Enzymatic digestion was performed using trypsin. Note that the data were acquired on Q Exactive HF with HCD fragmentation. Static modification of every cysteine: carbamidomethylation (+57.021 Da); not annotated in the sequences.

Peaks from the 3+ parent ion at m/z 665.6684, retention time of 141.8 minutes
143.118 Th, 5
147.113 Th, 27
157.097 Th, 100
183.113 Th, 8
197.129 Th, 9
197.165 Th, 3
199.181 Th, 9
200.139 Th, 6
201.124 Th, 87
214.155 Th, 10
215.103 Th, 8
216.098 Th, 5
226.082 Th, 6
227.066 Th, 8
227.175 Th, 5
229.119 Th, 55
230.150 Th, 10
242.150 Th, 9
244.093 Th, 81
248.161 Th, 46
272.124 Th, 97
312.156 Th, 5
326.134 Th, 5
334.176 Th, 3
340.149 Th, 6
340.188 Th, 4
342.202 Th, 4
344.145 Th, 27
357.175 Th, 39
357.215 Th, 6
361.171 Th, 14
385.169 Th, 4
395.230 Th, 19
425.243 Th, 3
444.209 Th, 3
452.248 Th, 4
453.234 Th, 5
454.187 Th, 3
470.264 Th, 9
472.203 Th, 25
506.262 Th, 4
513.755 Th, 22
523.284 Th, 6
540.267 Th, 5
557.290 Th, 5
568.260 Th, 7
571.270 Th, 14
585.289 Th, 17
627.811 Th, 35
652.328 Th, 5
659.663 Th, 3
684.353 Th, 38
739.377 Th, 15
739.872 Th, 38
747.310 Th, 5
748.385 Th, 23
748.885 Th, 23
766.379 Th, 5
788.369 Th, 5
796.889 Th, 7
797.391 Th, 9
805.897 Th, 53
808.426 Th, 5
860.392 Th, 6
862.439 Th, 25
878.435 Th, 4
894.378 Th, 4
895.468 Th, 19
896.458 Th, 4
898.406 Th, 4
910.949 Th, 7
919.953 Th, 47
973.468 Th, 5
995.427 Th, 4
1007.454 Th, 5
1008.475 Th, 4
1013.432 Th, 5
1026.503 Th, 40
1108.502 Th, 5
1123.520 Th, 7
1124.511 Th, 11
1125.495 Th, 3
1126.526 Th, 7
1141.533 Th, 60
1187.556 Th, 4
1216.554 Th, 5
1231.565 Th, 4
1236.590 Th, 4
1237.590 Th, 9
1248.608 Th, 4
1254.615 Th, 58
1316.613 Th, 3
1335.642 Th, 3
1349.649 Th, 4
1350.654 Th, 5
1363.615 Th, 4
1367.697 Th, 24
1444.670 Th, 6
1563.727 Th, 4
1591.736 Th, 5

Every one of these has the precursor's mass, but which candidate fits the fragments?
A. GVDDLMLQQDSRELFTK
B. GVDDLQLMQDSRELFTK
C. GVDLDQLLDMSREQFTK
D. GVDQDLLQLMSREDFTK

C - GVDLDQLLDMSREQFTK.

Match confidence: 99%
Peak assignments: 157.097 = b2, 272.124 = b3, 201.124 = int DL-28, 244.093 = int DQ, 1141.533 = y9, 1254.615 = y10, 229.119 = int DL, 805.897 = y13^2, 919.953 = y15^2, 248.161 = y2, 1026.503 = y8, 357.175 = int LDQ, 739.872 = y12-17^2, 684.353 = y11^2, 627.811 = y10^2, 147.113 = y1, 344.145 = int DLD, 472.203 = int DLDQ, 862.439 = y14^2, 1367.697 = y11, 748.885 = y12^2 13C, 748.385 = y12^2, 513.755 = y8^2, 395.230 = y3, 895.468 = y7, 739.377 = y12-18^2, 571.270 = y9^2, 1124.511 = y9-17, 214.155 = int QL-28, 230.150 = y2-18, 1237.590 = y10-17, 797.391 = y13-18^2 13C, 242.150 = int QL, 470.264 = int LDQL, 199.181 = int LL-28, 215.103 = int VD, 910.949 = y15-18^2, 1123.520 = y9-18, 796.889 = y13-18^2, 523.284 = y4, 808.426 = y6, 216.098 = int DQ-28, 652.328 = y5, 227.175 = int LL, 878.435 = y7-17, 1187.556 = b11, 342.202 = int LLD, 506.262 = y4-17, 659.663 = precursor-18^3